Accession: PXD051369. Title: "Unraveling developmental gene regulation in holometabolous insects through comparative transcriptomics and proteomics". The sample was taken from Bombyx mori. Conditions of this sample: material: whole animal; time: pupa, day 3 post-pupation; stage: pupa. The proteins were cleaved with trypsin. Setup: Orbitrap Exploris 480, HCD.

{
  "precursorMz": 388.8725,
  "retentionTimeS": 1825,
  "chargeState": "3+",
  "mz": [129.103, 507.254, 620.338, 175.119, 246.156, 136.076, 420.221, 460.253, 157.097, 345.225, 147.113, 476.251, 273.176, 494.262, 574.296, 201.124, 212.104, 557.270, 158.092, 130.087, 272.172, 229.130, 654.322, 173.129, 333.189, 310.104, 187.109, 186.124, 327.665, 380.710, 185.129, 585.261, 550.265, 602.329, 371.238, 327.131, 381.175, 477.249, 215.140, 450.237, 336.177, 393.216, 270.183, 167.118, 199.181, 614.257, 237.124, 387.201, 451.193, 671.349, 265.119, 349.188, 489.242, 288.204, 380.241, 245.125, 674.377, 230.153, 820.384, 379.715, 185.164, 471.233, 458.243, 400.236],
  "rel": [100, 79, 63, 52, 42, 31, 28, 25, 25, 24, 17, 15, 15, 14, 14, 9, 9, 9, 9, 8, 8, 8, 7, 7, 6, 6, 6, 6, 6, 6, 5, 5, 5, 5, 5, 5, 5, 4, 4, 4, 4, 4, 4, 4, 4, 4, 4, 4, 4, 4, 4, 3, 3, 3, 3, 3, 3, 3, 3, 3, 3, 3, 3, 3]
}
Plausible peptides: {"KTYTPNDVAR": "99%"}
Molecular formula: C50H81N15O17
Mass error: +1.9 ppm
Explained intensity: 35%
Neutral mass: 1163.596 Da
Marked peaks: 175.119 y1, 246.156 y2, 345.225 y3, 460.253 y4, 574.296 y5, 671.349 y6, 336.177 y6²⁺, 230.153 b2, 393.216 b3, 494.262 b4, 820.384 b7, 158.092 y1-NH3, 229.130 y2-NH3, 557.270 y5-NH3, 654.322 y6-NH3, 327.665 y6-NH3²⁺, 476.251 b4-H2O, 327.131 int(PND), 136.076 imm Y